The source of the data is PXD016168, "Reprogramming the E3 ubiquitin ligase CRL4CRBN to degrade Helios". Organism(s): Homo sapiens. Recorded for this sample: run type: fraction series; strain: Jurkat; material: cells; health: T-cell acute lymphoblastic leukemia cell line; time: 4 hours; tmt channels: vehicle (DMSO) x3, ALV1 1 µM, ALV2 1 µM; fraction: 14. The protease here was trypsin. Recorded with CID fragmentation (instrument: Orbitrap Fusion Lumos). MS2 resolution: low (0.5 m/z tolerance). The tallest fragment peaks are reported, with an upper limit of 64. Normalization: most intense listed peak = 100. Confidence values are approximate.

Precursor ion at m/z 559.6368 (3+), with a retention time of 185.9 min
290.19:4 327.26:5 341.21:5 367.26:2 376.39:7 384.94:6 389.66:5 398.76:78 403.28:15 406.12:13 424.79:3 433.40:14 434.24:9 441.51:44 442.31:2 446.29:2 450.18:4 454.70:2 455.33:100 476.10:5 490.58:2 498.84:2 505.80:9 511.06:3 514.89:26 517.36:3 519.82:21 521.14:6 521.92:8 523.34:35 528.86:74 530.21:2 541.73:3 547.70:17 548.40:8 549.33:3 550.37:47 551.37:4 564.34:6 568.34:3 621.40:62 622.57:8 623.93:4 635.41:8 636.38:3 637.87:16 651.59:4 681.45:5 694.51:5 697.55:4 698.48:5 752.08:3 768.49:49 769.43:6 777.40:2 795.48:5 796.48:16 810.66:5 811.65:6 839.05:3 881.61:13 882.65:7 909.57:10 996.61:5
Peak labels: y2 +DR = 290.19; y3 +I = 403.28; y4 +F = 550.37; y5 +A = 621.40; y6 +F = 768.49; y6 2+ = 384.94; y7 +L = 881.61; y7 2+ = 441.51; y8 +D = 996.61; b1 +[TMT6plex]-H = 367.26; b4 +GSG = 568.34; b5 +L = 681.45; b5 2+ = 341.21; b6 +D = 796.48; b6 2+ = 398.76; b7 +L = 909.57; b7 2+ = 455.33; b8 2+ +F = 528.86; b9 2+ +A = 564.34; b10 2+ +F = 637.87; b11 2+ +I = 694.51; b12 2+ +D = 752.08; b8-H2O 2+ = 519.82; y4 isotope = 551.37; y5 isotope = 622.57; y6 isotope = 769.43; y7 isotope = 882.65
Peptide call: [TMT6plex]-HGSGLDLFAFIDR
Conf.: firm
Alternatives: n/a
Mods: a TMT 6/10/11-plex tag on the N-terminus; Elemental formula: C74[13C]4H118N19[15N]O21; Theoretical neutral mass: 1675.8885 Da; Precursor mass error: +0.0 ppm; Matched intensity: 71%; Bonds covered: 10 of 12; Species: Homo sapiens; Observed mass: 1675.889 Da